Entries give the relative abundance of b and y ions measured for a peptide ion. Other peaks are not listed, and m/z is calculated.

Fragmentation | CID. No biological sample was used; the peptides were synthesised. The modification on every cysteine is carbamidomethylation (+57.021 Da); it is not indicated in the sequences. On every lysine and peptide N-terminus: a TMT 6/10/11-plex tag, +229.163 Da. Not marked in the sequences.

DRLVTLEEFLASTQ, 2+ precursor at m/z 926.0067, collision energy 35
345.197 40 b1
406.193 20 y4
501.298 30 b2
519.277 20 y5
528.816 80 b7^2+
593.337 260 b8^2+
614.382 20 b3
666.872 589 b9^2+
713.451 100 b4
723.414 689 b10^2+
758.932 999 b11^2+
795.388 20 y7
802.448 320 b12^2+
814.498 30 b5
852.972 170 b13^2+
927.582 10 b6
1056.625 140 b7
1185.668 170 b8
1332.736 140 b9
1445.820 170 b10
1506.816 50 y13
1516.857 190 b11
1603.889 70 b12
1704.937 30 b13

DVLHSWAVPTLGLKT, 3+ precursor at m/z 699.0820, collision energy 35
345.197 20 b1
347.708 20 b4^2+
391.224 80 b5^2+
444.266 20 b2
477.323 90 y2
479.810 210 y7^2+
484.264 150 b6^2+
519.782 779 b7^2+
529.345 50 y8^2+
557.350 50 b3
569.316 719 b8^2+
590.407 70 y3
617.843 30 b9^2+
647.429 310 y4
668.367 50 b10^2+
724.909 130 b11^2+
753.419 120 b12^2+
760.513 60 y5
781.441 30 b5
809.961 90 b13^2+
861.561 30 y6
958.613 999 y7
1038.557 40 b7
1057.682 60 y8
1128.719 30 y9
1137.625 250 b8

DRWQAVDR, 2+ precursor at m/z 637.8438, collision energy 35
230.629 20 y4^2+
290.146 10 y2
345.197 190 b1
408.222 10 b4^2+
443.740 30 b5^2+
460.251 50 y4
465.749 480 y7^2+
493.274 50 b6^2+
501.298 80 b2
550.788 470 b7^2+
588.310 30 y5
687.378 10 b3
774.389 120 y6
815.436 30 b4
886.473 20 b5
930.490 40 y7
985.542 40 b6
1100.569 999 b7